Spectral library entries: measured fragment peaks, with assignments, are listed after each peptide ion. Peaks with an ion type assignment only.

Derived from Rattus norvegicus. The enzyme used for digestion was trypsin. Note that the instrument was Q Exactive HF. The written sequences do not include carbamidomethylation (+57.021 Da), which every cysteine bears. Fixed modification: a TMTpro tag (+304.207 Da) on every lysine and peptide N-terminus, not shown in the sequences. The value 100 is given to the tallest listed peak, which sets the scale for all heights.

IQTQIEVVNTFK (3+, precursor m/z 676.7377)
120.081 4 imm(F)
188.103 2 internal-NT-CO
201.123 2 internal-EV-CO
212.103 4 internal-QT-H2O
214.118 3 internal-VN
216.098 5 internal-NT
229.118 2 internal-EV
230.113 6 internal-QT
243.134 9 internal-IE
305.214 5 cleaved tag
315.167 2 internal-VNT
390.303 3 a1+
398.238 2 y4-H2O++
418.298 19 b1+
451.320 37 y1+
546.357 40 b2+
598.388 39 y2+
619.408 3 a3+
629.394 23 b3-H2O+
647.404 22 b3+
681.426 4 y3-H2O+
699.436 20 y3+
747.468 6 a4+
757.452 28 b4-H2O+
775.463 100 b4+
795.468 7 y4-H2O+
796.453 16 y4-NH3+
813.478 30 y4+
860.552 4 a5+
888.547 34 b5+
894.536 4 y5-H2O+
895.521 8 y5-NH3+
912.547 12 y5+
989.594 3 a6+
994.591 3 y6-NH3+
1000.566 4 b6-NH3+
1011.616 3 y6+
1017.589 54 b6+
1088.663 2 a7+
1116.658 15 b7+
1123.637 2 y7-NH3+
1140.657 2 y7+
1215.727 3 b8+
P(correct): 0.99

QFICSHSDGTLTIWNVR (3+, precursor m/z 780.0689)
110.071 100 imm(H)
120.081 23 imm(F)
159.092 9 imm(W)
175.119 25 y1+
305.215 12 cleaved tag
433.273 33 b1+
574.311 20 y4+
580.342 59 b2+
665.431 10 a3+
687.395 16 y5+
693.426 50 b3+
788.442 35 y6+
853.456 36 b4+
901.527 8 y7+
912.495 10 a5+
940.489 15 b5+
1002.575 14 y8+
P(correct): 0.99

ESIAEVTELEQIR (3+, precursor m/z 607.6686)
158.092 4 y1-NH3+
173.092 3 internal-AE-CO
173.128 3 internal-SI-CO
175.119 18 y1+
183.113 8 internal-SI-H2O
201.087 15 internal-AE
201.123 7 internal-SI
203.103 7 internal-TE-CO
215.139 3 internal-EL-CO
231.097 9 internal-TE
240.098 2 internal-EQ-H2O
243.134 3 internal-EL
258.108 3 internal-EQ
271.176 4 y2-NH3+
288.203 7 y2+
305.214 3 cleaved tag
344.181 2 internal-TEL
371.192 4 internal-LEQ
399.235 3 y3-NH3+
416.261 15 y3+
434.257 13 b1+
493.294 3 a2+
503.278 9 b2-H2O+
521.289 41 b2+
527.293 2 y4-H2O+
545.304 32 y4+
616.362 8 b3-H2O+
634.373 62 b3+
641.361 2 y5-NH3+
658.388 53 y5+
677.416 3 a4+
705.410 73 b4+
769.418 8 y6-H2O+
787.431 44 y6+
806.458 10 a5+
834.452 100 b5+
870.467 3 y7-H2O+
871.452 3 y7-NH3+
888.478 91 y7+
933.521 9 b6+
969.536 4 y8-H2O+
987.547 21 y8+
1016.558 8 b7-H2O+
1034.568 5 b7+
1098.579 5 y9-H2O+
1116.589 11 y9+
1187.627 4 y10+
P(correct): 0.99